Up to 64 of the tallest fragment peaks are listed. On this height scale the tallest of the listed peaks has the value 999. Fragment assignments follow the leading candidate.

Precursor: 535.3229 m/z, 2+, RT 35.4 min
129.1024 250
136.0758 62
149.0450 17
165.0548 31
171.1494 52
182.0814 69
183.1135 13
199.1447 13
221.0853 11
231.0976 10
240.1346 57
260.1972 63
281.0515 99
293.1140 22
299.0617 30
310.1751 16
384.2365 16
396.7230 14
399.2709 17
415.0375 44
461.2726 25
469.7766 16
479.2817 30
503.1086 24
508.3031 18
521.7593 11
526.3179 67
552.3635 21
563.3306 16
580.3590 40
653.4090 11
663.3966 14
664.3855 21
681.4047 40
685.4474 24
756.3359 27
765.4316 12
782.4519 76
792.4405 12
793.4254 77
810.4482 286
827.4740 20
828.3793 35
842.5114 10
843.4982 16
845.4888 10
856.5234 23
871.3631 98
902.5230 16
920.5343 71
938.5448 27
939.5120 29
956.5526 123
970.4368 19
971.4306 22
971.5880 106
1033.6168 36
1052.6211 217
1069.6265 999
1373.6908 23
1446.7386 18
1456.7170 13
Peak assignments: 260.1972: y2; 842.5114: y7; 384.2365: b3; 580.3590: b5; 681.4047: b6; 810.4482: b7; 938.5448: b8; 469.7766: b8^2+; 563.3306: b5-NH3; 663.3966: b6-H2O; 664.3855: b6-NH3; 792.4405: b7-H2O; 793.4254: b7-NH3; 396.7230: b7-H2O^2+; 920.5343: b8-H2O; 552.3635: a5; 653.4090: a6; 782.4519: a7; 526.3179: precursor-H2O^2+
Possible identities:
- QVRPVTEKL	0.99
Modifications: none
Elemental formula: C47H84N14O14
Backbone bonds with an ion: 6 of 8
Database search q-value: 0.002
Protein's organism: Homo sapiens

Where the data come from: The sample originates from Homo sapiens. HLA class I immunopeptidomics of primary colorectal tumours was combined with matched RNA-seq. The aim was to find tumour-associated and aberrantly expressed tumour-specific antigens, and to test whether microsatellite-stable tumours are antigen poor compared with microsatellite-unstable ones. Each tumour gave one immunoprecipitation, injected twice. Experimental condition: material: primary tumor tissue (colon); clinical group: colorectal adenocarcinoma; extract: HLA class I peptides (W6/32 immunoprecipitation). Measurement was carried out with no protease digestion. Source instrument: Orbitrap Ascend.